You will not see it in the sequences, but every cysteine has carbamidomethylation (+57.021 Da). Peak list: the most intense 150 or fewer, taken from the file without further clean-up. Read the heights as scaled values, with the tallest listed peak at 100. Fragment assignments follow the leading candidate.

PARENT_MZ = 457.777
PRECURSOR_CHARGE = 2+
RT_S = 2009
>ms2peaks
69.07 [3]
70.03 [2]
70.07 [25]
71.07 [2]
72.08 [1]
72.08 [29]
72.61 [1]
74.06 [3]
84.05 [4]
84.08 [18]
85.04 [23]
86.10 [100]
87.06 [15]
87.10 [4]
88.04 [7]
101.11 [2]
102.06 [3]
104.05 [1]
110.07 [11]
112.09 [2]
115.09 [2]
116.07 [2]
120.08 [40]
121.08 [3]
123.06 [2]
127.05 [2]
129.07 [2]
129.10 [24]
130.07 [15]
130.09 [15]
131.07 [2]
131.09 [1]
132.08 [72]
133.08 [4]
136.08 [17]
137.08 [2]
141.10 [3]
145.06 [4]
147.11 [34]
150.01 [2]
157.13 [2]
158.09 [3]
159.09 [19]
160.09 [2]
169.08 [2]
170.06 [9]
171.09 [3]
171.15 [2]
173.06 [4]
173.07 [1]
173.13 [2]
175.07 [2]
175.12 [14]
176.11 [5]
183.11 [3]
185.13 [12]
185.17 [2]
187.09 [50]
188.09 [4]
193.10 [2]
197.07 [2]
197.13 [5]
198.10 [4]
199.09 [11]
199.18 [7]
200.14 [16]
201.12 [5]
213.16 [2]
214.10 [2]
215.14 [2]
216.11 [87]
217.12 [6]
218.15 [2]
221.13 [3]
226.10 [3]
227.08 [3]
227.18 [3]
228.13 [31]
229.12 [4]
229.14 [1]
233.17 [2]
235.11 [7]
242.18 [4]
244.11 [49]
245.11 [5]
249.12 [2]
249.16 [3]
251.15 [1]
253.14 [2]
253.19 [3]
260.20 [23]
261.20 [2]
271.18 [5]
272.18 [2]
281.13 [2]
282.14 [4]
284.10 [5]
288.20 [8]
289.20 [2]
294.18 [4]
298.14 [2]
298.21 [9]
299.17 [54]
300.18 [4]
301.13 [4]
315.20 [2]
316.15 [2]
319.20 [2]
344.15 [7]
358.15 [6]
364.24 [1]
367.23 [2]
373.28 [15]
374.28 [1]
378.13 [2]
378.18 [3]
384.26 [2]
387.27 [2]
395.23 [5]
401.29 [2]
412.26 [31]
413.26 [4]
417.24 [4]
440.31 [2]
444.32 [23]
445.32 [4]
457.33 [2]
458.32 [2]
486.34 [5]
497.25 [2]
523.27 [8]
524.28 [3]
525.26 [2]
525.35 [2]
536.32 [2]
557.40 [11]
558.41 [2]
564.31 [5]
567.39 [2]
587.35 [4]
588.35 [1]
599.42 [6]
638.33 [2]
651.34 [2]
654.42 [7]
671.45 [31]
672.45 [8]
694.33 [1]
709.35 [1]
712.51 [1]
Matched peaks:
147.11 y1
260.20 y2
373.28 y3
444.32 y4
557.40 y5
671.45 y6
244.11 b2
358.15 b3
129.10 y1-H2O
130.09 y1-NH3
654.42 y6-NH3
226.10 b2-H2O
638.33 b6-NH3
216.11 a2
298.21 IAL internal
299.17 NIA internal
412.26 NIAL internal
84.08 immonium K-NH3
86.10 immonium L/I
87.06 immonium N
101.11 immonium K
159.09 immonium W
87.10 immonium L/I isotope
131.09 y1-NH3 isotope
160.09 immonium W isotope
217.12 a2 isotope
245.11 b2 isotope
261.20 y2 isotope
300.18 NIA internal isotope
374.28 y3 isotope
413.26 NIAL internal isotope
445.32 y4 isotope
558.41 y5 isotope
672.45 y6 isotope
Match: GWNIALIK [99%]
PTMs: none
Molecular formula: C44H71N11O10
Theoretical neutral mass: 913.5385 Da
Bonds covered: 6 of 7
Neutral mass: 913.539 Da
Stretches of unproven order: G1-W2

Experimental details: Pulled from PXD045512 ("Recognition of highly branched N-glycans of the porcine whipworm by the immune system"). The sample was obtained from Trichuris suis. SDS-PAGE band excised, reduced, alkylated, in-gel trypsin digestion; nano-LC on Acclaim PepMap C18 (25 cm) with acetonitrile/formic acid gradient; Q Exactive HF Orbitrap, positive mode, top-10 HCD data-dependent acquisition. Proteins were cut into peptides with trypsin.